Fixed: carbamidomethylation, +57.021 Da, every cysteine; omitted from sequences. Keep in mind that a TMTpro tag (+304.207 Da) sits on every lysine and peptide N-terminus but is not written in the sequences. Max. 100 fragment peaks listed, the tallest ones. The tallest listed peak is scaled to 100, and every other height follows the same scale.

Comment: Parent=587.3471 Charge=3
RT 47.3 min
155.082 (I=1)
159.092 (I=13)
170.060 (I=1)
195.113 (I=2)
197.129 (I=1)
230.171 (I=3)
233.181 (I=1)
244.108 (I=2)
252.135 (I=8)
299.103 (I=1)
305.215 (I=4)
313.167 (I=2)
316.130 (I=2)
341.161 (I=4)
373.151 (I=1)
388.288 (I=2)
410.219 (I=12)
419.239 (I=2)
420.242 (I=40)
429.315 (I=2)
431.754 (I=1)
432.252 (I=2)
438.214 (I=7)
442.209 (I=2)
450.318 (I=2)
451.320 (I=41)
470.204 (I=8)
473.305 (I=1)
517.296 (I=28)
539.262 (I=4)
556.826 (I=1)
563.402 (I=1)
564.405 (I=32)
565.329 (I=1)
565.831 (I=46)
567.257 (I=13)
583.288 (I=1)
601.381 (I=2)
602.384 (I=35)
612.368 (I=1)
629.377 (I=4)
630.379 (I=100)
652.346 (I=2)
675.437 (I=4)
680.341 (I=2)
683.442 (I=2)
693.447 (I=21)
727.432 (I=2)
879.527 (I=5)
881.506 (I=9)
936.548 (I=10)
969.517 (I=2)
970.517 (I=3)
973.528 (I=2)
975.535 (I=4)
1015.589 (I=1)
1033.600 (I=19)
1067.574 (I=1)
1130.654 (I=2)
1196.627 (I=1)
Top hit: DPLPPGWEIK, almost certain, 99%
Mods: only the fixed ones
Elemental formula: C71[13C]14H132N14[15N]4O21
Calculated mass: 1759.0166 Da
Precursor mass error: +1.7 ppm
Intensity explained: 88%
Bond coverage: 9 of 9
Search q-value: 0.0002
From protein: BAG family molecular chaperone regulator 3 (Bag3, Q9JLV1)
Residues: 22-31
Measured neutral mass: 1759.019 Da
Fragment matches: [(451.32, "y1 +K"), (564.41, "y2 +I"), (693.45, "y3 +E"), (879.53, "y4 +W"), (936.55, "y5 +G"), (1033.60, "y6 +P"), (1130.65, "y7 +P"), (565.83, "y7++"), (420.24, "b1 +D"), (517.30, "b2 +P"), (630.38, "b3 +L"), (727.43, "b4 +P"), (881.51, "b6 +PG"), (1196.63, "b8 +WE"), (675.44, "y3-H2O"), (431.75, "y4-NH3++"), (1015.59, "y6-H2O"), (556.83, "y7-H2O++"), (612.37, "b3-H2O"), (602.38, "a3"), (155.08, "int PG"), (195.11, "int PP"), (244.11, "int GW"), (252.14, "int PPG"), (316.13, "int WE"), (341.16, "int PGW"), (373.15, "int GWE"), (438.21, "int PPGW"), (470.20, "int PGWE"), (567.26, "int PPGWE"), (583.29, "int PGWEI"), (680.34, "int PPGWEI"), (159.09, "immonium W"), (305.22, "tag ion")]

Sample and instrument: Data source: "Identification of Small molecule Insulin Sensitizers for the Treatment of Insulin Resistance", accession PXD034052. In terms of species, the sample is from Mus musculus. Proteolytic enzyme: trypsin. Mass spectrometer: Orbitrap Eclipse. Fragmentation method: HCD.